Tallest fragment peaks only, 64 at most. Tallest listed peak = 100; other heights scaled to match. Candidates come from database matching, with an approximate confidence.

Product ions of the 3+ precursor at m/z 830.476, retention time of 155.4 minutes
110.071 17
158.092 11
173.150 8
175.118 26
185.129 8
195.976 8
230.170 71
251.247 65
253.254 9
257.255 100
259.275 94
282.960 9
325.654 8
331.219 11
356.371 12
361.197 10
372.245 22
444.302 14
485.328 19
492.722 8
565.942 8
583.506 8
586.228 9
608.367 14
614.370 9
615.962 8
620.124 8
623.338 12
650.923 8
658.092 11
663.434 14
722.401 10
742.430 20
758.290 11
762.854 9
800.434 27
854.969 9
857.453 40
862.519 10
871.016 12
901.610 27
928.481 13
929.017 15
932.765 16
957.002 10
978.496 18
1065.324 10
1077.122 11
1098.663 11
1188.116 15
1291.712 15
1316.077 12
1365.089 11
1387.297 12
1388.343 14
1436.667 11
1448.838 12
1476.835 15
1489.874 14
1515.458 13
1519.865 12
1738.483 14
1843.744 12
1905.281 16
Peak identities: 158.092 (y1-NH3) | 175.118 (y1) | 230.170 (cleaved tag) | 372.245 (b2) | 485.328 (b3) | 614.370 (b4) | 742.430 (b5) | 857.453 (b6) | 978.496 (y8) | 1448.838 (y10) | 1519.865 (y11)
Candidate: [TMT6plex]-AALEQDLAIK[TMT6plex]NNSIFIDR
Confidence in the match: 0.99
Modifications: a TMT 6/10/11-plex tag on the N-terminus and a TMT 6/10/11-plex tag on K10
Formula: C105[13C]8H187N27[15N]2O33
Precursor neutral mass: 2488.406 Da
Order not shown by the fragments: A1-A2, I9-K10, N11-D17

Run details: The sample is from Mytilus galloprovincialis. Experimental condition: run type: fraction series; material: gills; mixed conditions: control, solvent control (acetone) and TDCPP 10 µg/L at 7 and 28 days; extract: high pH reversed-phase peptide fraction; fraction: fraction 5. The protease used was trypsin. Instrument of acquisition: LTQ Orbitrap Elite.